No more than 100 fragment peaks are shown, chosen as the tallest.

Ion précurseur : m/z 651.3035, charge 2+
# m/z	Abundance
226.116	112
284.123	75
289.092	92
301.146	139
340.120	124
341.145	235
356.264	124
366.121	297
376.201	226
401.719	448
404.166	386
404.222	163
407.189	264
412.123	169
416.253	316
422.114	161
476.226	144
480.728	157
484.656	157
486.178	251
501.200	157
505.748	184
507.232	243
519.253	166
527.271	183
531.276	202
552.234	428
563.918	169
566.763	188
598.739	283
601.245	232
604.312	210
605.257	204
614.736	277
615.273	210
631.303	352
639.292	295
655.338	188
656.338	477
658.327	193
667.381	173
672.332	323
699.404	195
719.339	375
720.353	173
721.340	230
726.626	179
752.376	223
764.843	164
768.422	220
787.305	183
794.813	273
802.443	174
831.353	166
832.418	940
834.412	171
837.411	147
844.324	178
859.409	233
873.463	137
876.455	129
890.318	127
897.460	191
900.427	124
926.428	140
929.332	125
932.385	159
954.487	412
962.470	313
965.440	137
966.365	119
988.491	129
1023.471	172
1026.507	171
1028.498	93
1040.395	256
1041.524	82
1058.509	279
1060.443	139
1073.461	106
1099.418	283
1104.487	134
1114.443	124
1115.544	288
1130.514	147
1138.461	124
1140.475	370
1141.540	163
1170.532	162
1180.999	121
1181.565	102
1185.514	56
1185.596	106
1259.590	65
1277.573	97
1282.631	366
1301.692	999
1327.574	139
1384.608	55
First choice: GEGPELDVNM[Oxidation]PK
ID confidence: highly likely, 90%
Modifications: oxidation on M10
Calculated monoisotopic mass: 1300.5969 Da
Precursor mass error: -3.4 ppm
Backbone bonds with an ion: 6 of 11
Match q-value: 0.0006
Protein: AHNAK nucleoprotein (Ahnak, E9Q616)
Protein's organism: Mus musculus
Measured neutral mass: 1300.592 Da
Order not shown by the fragments: G1-E2, V8-K12
Peak annotations:
604.312 → y5
719.339 → y6
832.418 → y7
1058.509 → y9
1115.544 → y10
341.145 → b4
655.338 → y6-CH4SO
768.422 → y7-CH4SO
1138.461 → b11-NH3

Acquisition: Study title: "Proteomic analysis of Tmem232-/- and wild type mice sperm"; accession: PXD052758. Sample source (organism): Mus musculus. The sample: material: sperm from caudal epididymis; time: 8 weeks old; multiplexed genotypes: Tmem232 knockout and wild type. Enzyme used for proteolysis: trypsin. The data come from timsTOF Pro. Where isotope peaks gave a fragment's charge, it was converted to its singly charged m/z.